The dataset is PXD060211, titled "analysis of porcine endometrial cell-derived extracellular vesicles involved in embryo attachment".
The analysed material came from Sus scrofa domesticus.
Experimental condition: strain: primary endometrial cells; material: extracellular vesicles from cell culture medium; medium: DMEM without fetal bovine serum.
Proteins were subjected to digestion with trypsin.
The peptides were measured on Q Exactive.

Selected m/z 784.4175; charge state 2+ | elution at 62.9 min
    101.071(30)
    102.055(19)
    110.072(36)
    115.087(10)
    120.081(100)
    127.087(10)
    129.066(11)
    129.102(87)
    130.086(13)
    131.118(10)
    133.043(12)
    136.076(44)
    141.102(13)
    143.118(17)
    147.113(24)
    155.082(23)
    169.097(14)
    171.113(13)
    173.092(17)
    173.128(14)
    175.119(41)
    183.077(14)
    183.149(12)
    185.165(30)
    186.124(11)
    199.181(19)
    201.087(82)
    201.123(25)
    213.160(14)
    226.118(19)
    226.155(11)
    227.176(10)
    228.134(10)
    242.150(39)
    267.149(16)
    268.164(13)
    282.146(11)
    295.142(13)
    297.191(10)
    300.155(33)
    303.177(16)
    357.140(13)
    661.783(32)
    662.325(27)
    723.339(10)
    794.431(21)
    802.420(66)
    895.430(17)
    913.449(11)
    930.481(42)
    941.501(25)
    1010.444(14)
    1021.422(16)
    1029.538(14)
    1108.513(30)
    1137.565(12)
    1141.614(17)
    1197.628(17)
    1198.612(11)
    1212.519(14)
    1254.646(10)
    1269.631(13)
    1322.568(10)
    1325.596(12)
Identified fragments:
101.071 immonium Q
102.055 immonium E
173.092 a2
175.119 y1
183.077 b2-H2O
201.087 b2
226.118 int GPA
268.164 int LGP
282.146 int ELG-H2O
300.155 int ELG
303.177 y2
802.420 y6
913.449 y7-NH3
930.481 y7
1029.538 y8
1197.628 y10
1254.646 y11
Candidate sequences:
* AELGPAVQPLAW(+31.99)QR | good, 85%
* something else | speculative, 15%
Modified residues: dioxidation on W12; Theoretical neutral mass: 1566.8154 Da; Error: +3.2 ppm; Share of listed intensity explained: 32%; Bonds covered: 8 of 13; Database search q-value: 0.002; Protein's organism: Sus scrofa; Order not shown by the fragments: A1-E2, P5-A6, P9-W12